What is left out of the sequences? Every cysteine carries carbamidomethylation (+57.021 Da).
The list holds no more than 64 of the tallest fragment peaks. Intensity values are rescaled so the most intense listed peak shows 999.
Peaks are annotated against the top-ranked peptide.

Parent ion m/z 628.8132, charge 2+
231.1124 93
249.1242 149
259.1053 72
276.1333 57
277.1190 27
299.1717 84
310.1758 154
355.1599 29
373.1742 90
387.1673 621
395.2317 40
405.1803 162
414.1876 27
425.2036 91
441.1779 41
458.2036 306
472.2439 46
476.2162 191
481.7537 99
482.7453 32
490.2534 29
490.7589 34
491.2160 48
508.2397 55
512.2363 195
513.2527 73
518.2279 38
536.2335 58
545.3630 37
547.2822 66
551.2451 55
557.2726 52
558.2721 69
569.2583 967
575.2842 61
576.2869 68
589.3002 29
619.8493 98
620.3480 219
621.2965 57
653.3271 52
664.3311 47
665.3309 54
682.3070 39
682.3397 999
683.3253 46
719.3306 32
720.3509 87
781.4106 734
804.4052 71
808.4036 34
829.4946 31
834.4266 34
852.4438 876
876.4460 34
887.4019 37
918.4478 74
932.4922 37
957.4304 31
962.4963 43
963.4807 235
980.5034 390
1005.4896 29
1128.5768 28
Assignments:
ion	m/z
y2 +YK	310.1758
y3 +D	425.2036
y4 +S	512.2363
y5 +G	569.2583
y6 +L	682.3397
y7 +V	781.4106
y8 +A	852.4438
y9 +Q	980.5034
y9^2+	490.7589
b2 +EF	277.1190
b3 +Q	405.1803
b4 +A	476.2162
b5 +V	575.2842
y5-H2O	551.2451
y6-H2O	664.3311
y8-H2O	834.4266
y9-H2O	962.4963
y9-NH3	963.4807
y9-H2O^2+	481.7537
b2-H2O	259.1053
b3-H2O	387.1673
b4-H2O	458.2036
b5-H2O	557.2726
a2	249.1242
FQ internal	276.1333
QAV internal	299.1717
LGSD internal	373.1742
Best candidate: EFQAVLGSDYK
Posterior probability: 99%
Calculated mass: 1255.6085 Da
Precursor mass error: +2.7 ppm
Share of listed intensity explained: 78%
Observed mass: 1255.612 Da
Residues whose order the peaks leave open: E1-F2, Y10-K11

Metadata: Sample origin: Adineta vaga. Experimental condition: material: whole animal soluble protein extract. Digestion was done with trypsin. Mass spectrometer: timsTOF Pro.